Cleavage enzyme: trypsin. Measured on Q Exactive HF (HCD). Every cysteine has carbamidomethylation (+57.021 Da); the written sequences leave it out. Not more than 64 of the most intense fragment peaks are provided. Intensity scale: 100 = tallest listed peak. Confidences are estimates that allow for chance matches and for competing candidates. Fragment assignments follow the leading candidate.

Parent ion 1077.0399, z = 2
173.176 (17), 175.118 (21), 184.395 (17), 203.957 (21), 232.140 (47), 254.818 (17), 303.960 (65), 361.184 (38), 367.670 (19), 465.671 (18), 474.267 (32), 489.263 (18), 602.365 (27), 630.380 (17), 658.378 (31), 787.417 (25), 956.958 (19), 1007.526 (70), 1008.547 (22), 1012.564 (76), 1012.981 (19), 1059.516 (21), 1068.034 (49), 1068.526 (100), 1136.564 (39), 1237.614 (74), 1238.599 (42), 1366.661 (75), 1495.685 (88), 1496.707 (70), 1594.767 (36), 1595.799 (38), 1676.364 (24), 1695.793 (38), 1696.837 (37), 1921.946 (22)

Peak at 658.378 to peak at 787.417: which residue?
A residue mass of 129.043, that of glutamate (E), matches the observed gap of 129.039.

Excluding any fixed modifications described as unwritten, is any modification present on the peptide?
The answer is no.

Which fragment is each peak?
ion	m/z
y1 +R	175.12
y2 +G	232.14
y3 +E	361.18
y4 +L	474.27
y5 +K	602.37
y9	1007.53
y10 +E	1136.56
y11 +T	1237.61
y12 +E	1366.66
y13 +E	1495.69
y14 +V	1594.77
y15 +T	1695.79
y18++ +LSE	1012.98
b6	658.38
b7 +E	787.42
b17	1921.95
a6	630.38
parent-H2O++	1068.03
parent-NH3++	1068.53

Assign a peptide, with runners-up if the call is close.
KLSETVEETEGNSFKLEGR
Estimated probability: 0.99
Could also be: none close

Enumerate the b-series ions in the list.
b6, b7 and b17.

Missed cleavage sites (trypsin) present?
missed=2; after K1 and K15.

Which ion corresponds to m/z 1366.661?
Ion y12 is the peak at m/z 1366.661: the last 12 residues (ETEGNSFKLEGR), charge 1+.